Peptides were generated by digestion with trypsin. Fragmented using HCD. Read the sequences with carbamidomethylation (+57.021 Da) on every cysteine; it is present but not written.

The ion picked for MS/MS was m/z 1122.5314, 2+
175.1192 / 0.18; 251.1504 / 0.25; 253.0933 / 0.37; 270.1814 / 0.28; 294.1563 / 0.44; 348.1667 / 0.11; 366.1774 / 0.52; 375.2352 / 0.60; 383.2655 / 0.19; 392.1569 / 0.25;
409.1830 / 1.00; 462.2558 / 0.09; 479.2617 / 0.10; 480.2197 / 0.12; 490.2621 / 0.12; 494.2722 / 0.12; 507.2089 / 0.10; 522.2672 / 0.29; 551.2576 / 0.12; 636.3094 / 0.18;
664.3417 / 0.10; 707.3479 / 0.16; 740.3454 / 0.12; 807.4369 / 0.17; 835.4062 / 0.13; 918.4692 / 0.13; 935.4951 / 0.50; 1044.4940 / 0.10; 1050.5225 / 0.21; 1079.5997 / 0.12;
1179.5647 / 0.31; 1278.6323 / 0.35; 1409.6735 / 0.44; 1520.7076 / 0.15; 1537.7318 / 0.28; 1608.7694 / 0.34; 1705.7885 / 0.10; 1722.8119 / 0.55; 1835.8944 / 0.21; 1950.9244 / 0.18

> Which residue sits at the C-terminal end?
Arginine, symbol R.

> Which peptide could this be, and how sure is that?
(+43.01)-LHDINAQMVEDQGFLDSLR
ID confidence: good, 90%

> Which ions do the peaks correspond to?
| m/z | ion |
|---|---|
| 409.18 | b3 |
| 375.24 | y3 |
| 1722.81 | y15 |
| 366.18 | int(HDI) |
| 935.50 | y8 |
| 294.16 | b2 |
| 1409.67 | y12 |
| 253.09 | int(HD) |
| 1278.63 | y11 |
| 1608.77 | y14 |
| 1179.56 | y10 |
| 522.27 | b4 |
| 1537.73 | y13 |
| 1050.52 | y9 |
| 1835.89 | y16 |
| 1950.92 | y17 |
| 636.31 | b5 |
| 175.12 | y1 |
| 807.44 | y7 |
| 707.35 | b6 |
| 1520.71 | y13-NH3 |
| 835.41 | b7 |
| 480.22 | int(HDIN) |
| 494.27 | a4 |
| 490.26 | y4 |
| 1044.49 | y18^2 |
| 1705.79 | y15-NH3 |

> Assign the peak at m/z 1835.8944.
That peak, m/z 1835.8944, is y16: the last 16 residues (INAQMVEDQGFLDSLR), charge 1+.

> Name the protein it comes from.
AP-2 complex subunit beta (AP2B1, P63010), residues 148 to 166.